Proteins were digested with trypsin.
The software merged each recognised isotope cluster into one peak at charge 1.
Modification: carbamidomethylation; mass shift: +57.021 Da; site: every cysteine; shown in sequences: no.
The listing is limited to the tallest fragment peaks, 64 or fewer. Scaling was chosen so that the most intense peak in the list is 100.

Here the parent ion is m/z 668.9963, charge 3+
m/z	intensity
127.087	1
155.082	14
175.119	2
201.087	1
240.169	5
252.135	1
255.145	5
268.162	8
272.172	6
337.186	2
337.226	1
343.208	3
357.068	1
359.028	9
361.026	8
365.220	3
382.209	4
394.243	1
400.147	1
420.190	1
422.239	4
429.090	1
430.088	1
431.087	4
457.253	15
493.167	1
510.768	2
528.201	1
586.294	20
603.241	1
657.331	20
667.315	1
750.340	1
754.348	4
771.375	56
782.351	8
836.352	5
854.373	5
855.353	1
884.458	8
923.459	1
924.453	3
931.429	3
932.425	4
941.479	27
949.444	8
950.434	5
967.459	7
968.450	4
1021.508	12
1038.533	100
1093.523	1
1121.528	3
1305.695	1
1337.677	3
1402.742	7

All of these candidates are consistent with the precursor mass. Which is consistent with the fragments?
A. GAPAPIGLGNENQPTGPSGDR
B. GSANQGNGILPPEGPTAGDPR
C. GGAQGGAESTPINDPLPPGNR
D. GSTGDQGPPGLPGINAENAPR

Option D.

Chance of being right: 0.99
Fragment matches:
| m/z | ion |
|---|---|
| 1038.533 | y(10) |
| 771.375 | y(7) |
| 941.479 | y(9) |
| 586.294 | y(5) |
| 657.331 | y(6) |
| 457.253 | y(4) |
| 155.082 | internal-GP |
| 1021.508 | y(10)-NH3 |
| 884.458 | y(8) |
| 949.444 | b(11)-H2O |
| 1402.742 | y(14) |
| 272.172 | y(2) |
| 836.352 | b(10)-H2O |
| 255.145 | y(2)-NH3 |
| 382.209 | internal-PGIN |
| 754.348 | y(7)-NH3 |
| 422.239 | internal-PGLPG |
| 1121.528 | b(13) |
| 343.208 | y(3) |
| 365.220 | internal-PPGL |
| 924.453 | y(9)-NH3 |
| 510.768 | y(10)-H2O 2+ |
| 175.119 | y(1) |
| 252.135 | internal-GPP |
| 127.087 | internal-GP-CO |
| 201.087 | internal-AE |
| 528.201 | b(6)-H2O |
| 400.147 | b(5)-H2O |
| 1093.523 | a(13) |
| 1305.695 | y(13) |
| 603.241 | b(7) |